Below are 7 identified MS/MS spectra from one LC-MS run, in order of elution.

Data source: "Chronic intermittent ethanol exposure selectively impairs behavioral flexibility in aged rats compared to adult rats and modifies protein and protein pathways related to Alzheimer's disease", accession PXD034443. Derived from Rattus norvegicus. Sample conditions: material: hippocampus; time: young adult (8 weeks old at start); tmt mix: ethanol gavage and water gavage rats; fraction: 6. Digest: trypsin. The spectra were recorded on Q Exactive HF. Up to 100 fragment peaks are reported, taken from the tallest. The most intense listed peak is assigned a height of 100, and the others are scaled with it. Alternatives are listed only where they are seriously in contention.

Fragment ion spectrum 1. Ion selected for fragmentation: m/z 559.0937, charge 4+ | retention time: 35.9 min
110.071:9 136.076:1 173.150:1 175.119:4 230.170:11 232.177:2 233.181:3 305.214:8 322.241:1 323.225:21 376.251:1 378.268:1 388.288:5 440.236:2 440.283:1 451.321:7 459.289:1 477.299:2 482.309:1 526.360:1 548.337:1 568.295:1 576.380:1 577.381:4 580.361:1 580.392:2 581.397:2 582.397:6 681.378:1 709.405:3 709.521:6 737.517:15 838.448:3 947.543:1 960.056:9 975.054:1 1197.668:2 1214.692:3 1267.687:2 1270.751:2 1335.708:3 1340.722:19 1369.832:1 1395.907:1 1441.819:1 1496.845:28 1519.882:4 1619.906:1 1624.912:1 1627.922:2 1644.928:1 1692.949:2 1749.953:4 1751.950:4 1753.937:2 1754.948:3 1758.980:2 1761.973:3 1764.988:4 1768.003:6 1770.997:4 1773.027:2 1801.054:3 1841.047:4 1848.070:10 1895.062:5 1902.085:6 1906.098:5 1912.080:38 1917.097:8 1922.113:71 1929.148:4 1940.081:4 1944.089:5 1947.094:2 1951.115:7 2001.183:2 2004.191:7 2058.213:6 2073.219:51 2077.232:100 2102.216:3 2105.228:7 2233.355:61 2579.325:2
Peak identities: [(451.321, "y1"), (580.361, "y2"), (709.405, "y3"), (838.448, "y4"), (1270.751, "y5"), (1496.845, "y7"), (737.517, "b1"), (482.309, "b3 2+"), (1395.907, "b4"), (709.521, "a1"), (2233.355, "precursor"), (305.214, "intact tag")]
Proposed peptides:
#1 [+304.2071]-K[+304.2071]PEK[+304.2071]EEEK[+304.2071], probability 90%
Organism: Rattus norvegicus

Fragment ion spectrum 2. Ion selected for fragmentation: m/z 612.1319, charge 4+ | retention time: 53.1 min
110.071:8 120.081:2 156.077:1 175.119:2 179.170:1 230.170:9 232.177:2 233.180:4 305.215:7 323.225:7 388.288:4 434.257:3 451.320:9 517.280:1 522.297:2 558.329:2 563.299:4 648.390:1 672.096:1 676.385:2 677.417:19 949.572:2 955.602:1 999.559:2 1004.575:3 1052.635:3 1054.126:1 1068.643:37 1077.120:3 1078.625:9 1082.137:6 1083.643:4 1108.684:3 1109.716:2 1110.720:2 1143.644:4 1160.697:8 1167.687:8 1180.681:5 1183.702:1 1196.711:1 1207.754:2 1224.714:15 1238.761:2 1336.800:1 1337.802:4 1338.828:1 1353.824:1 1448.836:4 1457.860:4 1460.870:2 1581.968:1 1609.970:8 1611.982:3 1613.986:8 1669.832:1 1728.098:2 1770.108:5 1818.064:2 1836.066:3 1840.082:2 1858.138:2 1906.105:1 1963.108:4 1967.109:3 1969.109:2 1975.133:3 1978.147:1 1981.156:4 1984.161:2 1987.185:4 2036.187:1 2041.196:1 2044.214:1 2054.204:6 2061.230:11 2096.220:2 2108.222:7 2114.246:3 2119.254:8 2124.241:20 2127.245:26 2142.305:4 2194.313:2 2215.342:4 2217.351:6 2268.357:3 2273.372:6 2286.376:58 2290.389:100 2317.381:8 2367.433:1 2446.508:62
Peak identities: [(451.320, "y1"), (677.417, "y3"), (1109.716, "y4"), (1238.761, "y5"), (434.257, "b1"), (563.299, "b2"), (676.385, "b3"), (1108.684, "b4"), (1207.754, "b5"), (1336.800, "b6"), (648.390, "a3"), (305.215, "intact tag")]
Proposed peptides:
#1 [+304.2071]-EEIK[+304.2071]VEK[+304.2071]PEK[+304.2071], probability 90%
Organism: Rattus norvegicus

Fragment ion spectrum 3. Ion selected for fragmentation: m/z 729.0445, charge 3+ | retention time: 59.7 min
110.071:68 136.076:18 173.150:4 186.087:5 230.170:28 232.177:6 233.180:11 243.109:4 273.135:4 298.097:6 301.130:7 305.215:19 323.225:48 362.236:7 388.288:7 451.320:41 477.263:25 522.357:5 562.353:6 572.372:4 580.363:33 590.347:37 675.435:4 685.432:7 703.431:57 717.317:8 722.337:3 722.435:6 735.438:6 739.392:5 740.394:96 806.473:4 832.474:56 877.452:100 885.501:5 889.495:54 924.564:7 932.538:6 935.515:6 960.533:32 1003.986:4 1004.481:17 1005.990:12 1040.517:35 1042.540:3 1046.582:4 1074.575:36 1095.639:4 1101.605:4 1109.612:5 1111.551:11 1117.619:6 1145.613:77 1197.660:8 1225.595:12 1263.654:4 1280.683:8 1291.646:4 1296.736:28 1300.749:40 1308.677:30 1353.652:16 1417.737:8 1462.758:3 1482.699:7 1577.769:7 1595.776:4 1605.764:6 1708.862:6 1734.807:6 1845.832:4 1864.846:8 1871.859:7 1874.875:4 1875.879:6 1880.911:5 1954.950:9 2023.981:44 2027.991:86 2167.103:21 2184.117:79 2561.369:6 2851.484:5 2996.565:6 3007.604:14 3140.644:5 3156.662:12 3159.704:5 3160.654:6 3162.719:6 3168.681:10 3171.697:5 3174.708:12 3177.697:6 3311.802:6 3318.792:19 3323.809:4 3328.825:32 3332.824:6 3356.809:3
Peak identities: [(451.320, "y1"), (580.363, "y2"), (740.394, "y3"), (877.452, "y4"), (1040.517, "y5"), (1111.551, "y6"), (1225.595, "y7"), (1353.652, "y9"), (1482.699, "y10"), (1595.776, "y11"), (1708.862, "y12"), (362.236, "b1"), (477.263, "b2"), (590.347, "b3"), (703.431, "b4"), (832.474, "b5"), (889.495, "b6"), (960.533, "b7"), (1074.575, "b8"), (1145.613, "b9"), (1308.677, "b10"), (1605.764, "b12"), (1734.807, "b13"), (1577.769, "y11-H2O"), (1291.646, "b10-NH3"), (562.353, "a3"), (675.435, "a4"), (932.538, "a7"), (1046.582, "a8"), (1117.619, "a9"), (1280.683, "a10"), (186.087, "int(AN)"), (243.109, "int(GAN)"), (273.135, "int(YH-CO)"), (298.097, "int(HC[+57.0215])"), (301.130, "int(YH)"), (110.071, "imm(H)"), (136.076, "imm(Y)"), (305.215, "intact tag")]
Proposed peptides:
#1 [+304.2071]-GDLLEGANAYHC[+57.0215]EK[+304.2071], probability 99%

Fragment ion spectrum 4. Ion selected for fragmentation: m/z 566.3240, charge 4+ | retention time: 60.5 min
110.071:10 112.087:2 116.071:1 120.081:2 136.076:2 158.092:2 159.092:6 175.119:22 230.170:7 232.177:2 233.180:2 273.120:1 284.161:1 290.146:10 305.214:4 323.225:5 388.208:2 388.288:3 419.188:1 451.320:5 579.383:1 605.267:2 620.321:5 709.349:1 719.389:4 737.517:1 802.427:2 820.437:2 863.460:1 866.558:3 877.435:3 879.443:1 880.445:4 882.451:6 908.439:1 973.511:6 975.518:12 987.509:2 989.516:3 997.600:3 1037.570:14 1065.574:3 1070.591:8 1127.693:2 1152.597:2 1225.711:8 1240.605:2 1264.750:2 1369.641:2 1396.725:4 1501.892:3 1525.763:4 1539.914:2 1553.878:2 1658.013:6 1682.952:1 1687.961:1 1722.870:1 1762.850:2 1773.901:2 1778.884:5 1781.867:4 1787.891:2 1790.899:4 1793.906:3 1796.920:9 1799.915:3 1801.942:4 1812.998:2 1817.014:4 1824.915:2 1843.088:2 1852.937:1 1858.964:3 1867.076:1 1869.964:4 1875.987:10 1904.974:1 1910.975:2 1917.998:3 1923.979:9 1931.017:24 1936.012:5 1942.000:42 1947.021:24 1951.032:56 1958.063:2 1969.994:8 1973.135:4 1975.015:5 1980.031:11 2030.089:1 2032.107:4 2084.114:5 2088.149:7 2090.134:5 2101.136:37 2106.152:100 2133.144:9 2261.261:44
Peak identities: [(175.119, "y1"), (290.146, "y2"), (419.188, "y3"), (605.267, "y4"), (1037.570, "y5"), (1152.597, "y6"), (1396.725, "y8"), (1525.763, "y9"), (737.517, "b1"), (866.558, "b2"), (997.600, "b3"), (1225.711, "b5"), (1658.013, "b6"), (1973.135, "b8"), (2088.149, "b9"), (158.092, "y1-NH3"), (273.120, "y2-NH3"), (112.087, "imm(R-NH3)"), (159.092, "imm(W)"), (305.214, "intact tag")]
Proposed peptides:
#1 [+304.2071]-K[+304.2071]EMIDK[+304.2071]WEDR, probability 90%
Organism: Rattus norvegicus

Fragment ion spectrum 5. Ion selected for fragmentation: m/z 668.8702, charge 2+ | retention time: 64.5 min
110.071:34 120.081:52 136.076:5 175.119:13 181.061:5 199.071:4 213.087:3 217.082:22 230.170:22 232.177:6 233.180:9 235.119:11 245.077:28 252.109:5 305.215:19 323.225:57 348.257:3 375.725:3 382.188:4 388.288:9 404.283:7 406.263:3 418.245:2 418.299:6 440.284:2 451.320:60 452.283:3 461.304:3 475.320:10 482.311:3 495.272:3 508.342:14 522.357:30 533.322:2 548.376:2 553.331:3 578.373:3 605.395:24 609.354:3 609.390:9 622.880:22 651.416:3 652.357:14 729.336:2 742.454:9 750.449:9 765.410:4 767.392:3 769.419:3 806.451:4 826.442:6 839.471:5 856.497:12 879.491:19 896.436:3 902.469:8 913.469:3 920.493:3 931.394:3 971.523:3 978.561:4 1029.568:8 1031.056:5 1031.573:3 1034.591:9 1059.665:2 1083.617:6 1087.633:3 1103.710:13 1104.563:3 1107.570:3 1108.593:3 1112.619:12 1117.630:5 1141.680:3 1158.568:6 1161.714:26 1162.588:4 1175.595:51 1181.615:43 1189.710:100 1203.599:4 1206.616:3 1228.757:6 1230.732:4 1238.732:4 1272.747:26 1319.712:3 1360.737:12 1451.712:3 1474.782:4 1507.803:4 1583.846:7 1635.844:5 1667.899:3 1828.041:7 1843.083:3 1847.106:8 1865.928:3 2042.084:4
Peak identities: [(175.119, "y1"), (406.263, "b1"), (553.331, "b2"), (765.410, "b4"), (902.469, "b5"), (418.245, "y3-NH3"), (652.357, "y5-NH3"), (913.469, "y7-H2O"), (110.071, "imm(H)"), (120.081, "imm(F)"), (305.215, "intact tag")]
Proposed peptides:
#1 [+304.2071]-TFDPHFLR, probability 90%
Organism: Rattus norvegicus

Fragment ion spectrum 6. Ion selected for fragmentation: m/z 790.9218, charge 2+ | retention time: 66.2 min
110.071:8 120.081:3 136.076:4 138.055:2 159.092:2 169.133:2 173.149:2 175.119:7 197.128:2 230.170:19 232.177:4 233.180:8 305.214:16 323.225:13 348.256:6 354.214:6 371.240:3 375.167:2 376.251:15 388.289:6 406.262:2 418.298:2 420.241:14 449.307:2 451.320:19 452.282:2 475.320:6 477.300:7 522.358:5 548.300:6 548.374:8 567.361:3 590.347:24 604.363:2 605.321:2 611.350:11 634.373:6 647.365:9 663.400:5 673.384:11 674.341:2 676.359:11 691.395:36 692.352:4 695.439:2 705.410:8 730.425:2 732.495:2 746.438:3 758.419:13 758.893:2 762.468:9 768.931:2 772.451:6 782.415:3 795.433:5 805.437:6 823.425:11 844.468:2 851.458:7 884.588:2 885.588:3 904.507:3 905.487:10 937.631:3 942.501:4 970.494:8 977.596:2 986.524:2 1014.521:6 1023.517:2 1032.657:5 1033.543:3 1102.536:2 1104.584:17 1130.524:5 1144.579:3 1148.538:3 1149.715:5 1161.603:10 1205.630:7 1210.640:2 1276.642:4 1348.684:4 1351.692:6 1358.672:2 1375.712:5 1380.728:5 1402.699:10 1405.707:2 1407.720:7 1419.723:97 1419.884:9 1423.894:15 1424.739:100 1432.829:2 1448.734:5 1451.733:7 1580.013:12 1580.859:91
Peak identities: [(451.320, "y1"), (611.350, "y2"), (758.419, "y3"), (905.487, "y4"), (1033.543, "y5"), (1161.603, "y6"), (420.241, "b1"), (548.300, "b2"), (676.359, "b3"), (823.425, "b4"), (970.494, "b5"), (1130.524, "b6"), (1144.579, "y6-NH3"), (795.433, "a4"), (942.501, "a5"), (1102.536, "a6"), (782.415, "precursor-NH3 2+"), (120.081, "imm(F)"), (305.214, "intact tag")]
Proposed peptides:
#1 [+304.2071]-DQQFFC[+57.0215]K[+304.2071], probability 90%
Probable co-eluting peptide: [+304.2071]-ATPYNYPVPVR, charge 2, m/z 790.94; its peaks: y1 175.119, y3 371.240, b2 477.300, y5 567.361, y6 730.425, y7 844.468, b5 851.458, b6 1014.521, y9 1104.584, y10 1205.630, b8 1210.640

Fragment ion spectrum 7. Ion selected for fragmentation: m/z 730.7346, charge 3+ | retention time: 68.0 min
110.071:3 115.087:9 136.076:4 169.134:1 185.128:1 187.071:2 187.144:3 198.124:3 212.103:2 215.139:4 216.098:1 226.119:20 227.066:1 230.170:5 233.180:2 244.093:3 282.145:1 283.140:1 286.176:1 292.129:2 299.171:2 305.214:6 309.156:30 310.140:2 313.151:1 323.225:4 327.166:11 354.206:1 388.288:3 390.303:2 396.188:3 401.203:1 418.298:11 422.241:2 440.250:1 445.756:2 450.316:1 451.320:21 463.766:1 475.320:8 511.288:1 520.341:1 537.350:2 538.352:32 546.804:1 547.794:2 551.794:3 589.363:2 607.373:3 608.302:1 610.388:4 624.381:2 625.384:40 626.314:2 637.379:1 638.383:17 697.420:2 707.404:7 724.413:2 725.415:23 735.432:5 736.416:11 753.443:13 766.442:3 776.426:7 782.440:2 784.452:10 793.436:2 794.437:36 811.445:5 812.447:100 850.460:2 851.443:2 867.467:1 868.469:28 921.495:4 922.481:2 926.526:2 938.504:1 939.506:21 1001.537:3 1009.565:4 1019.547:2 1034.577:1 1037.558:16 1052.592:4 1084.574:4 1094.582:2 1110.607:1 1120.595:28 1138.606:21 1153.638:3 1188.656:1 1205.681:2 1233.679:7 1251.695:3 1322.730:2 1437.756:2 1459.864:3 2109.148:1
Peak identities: [(451.320, "y1"), (538.352, "y2"), (625.384, "y3"), (753.443, "y4"), (868.469, "y5"), (939.506, "y6"), (1052.592, "y7"), (1153.638, "y8"), (418.298, "b1"), (475.320, "b2"), (638.383, "b3"), (725.415, "b4"), (812.447, "b5"), (1037.558, "b7"), (1138.606, "b8"), (1251.695, "b9"), (1322.730, "b10"), (1437.756, "b11"), (520.341, "y2-H2O"), (607.373, "y3-H2O"), (735.432, "y4-H2O"), (736.416, "y4-NH3"), (850.460, "y5-H2O"), (851.443, "y5-NH3"), (921.495, "y6-H2O"), (922.481, "y6-NH3"), (1034.577, "y7-H2O"), (707.404, "b4-H2O"), (794.437, "b5-H2O"), (1019.547, "b7-H2O"), (1120.595, "b8-H2O"), (1233.679, "b9-H2O"), (390.303, "a1"), (610.388, "a3"), (697.420, "a4"), (784.452, "a5"), (1009.565, "a7"), (1110.607, "a8"), (185.128, "int(LA)"), (187.071, "int(AD)"), (187.144, "int(TL-CO)"), (198.124, "int(PQ-CO)"), (215.139, "int(TL)"), (216.098, "int(QS)"), (226.119, "int(PQ)"), (244.093, "int(DQ)"), (286.176, "int(TLA)"), (309.156, "int(PQT-H2O)"), (313.151, "int(SPQ)"), (327.166, "int(PQT)"), (401.203, "int(TLAD)"), (440.250, "int(PQTL)"), (511.288, "int(PQTLA)"), (626.314, "int(PQTLAD)"), (136.076, "imm(Y)"), (305.214, "intact tag")]
Proposed peptides:
#1 [+304.2071]-IGYSSPQTLADQSSK[+304.2071], probability 99%
Organism: Rattus norvegicus